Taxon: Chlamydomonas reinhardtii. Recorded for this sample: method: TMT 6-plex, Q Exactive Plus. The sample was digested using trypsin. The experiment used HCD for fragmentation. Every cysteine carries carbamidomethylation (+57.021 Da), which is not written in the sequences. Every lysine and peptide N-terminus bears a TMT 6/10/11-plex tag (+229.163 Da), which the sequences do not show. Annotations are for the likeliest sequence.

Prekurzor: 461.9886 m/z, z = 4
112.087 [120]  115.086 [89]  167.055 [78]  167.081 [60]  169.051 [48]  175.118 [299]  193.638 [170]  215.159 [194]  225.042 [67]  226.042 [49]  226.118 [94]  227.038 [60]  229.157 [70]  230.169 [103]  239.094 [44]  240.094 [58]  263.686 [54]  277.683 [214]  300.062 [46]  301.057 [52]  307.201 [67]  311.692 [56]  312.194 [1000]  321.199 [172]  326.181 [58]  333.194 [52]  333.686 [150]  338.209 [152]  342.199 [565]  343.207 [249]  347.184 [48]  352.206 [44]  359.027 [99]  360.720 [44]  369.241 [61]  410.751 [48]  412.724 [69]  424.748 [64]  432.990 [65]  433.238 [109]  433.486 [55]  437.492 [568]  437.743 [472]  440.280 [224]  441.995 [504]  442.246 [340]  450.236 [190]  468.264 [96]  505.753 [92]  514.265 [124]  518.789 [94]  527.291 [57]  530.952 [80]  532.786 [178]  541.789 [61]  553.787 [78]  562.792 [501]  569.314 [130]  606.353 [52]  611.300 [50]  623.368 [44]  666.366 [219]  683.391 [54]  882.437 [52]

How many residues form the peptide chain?
Residues: 14.

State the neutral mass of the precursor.
1843.925 Da, i.e. (m/z − 1.00728) × 4.

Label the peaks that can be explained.
- y1 +R, 175.12
- y3 +PA, 343.21
- y6 +PSR, 683.39
- y6 2+, 342.20
- y8 2+ +SE, 450.24
- y9 2+ +Q, 514.27
- y10 2+ +P, 562.79
- b1 2+ +R, 193.64
- b2 2+ +A, 229.16
- b3 2+ +P, 277.68
- y3-NH3, 326.18
- y5-NH3, 569.31
- y6-NH3, 666.37
- y6-H2O 2+, 333.19
- y6-NH3 2+, 333.69
- y8-NH3, 882.44
- y9-NH3 2+, 505.75
- y10-H2O 2+, 553.79
- b2-NH3, 440.28
- b4-H3PO4 2+, 312.19
- b5-H3PO4 2+, 360.72
- b6-H3PO4 2+, 424.75
- b7-H3PO4 2+, 468.26
- b8-H3PO4 2+, 532.79
- precursor-H3PO4 4+, 437.49
- internal-PQ, 226.12
- imm. R-NH3, 112.09
- intact tag, 230.17
- precursor-H3PO4 4+ isotope, 437.74

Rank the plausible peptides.
#1 RAPS[Phospho]PQSEPSRPAR - almost certain, 99%

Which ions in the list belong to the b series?
b1, b2 and b3.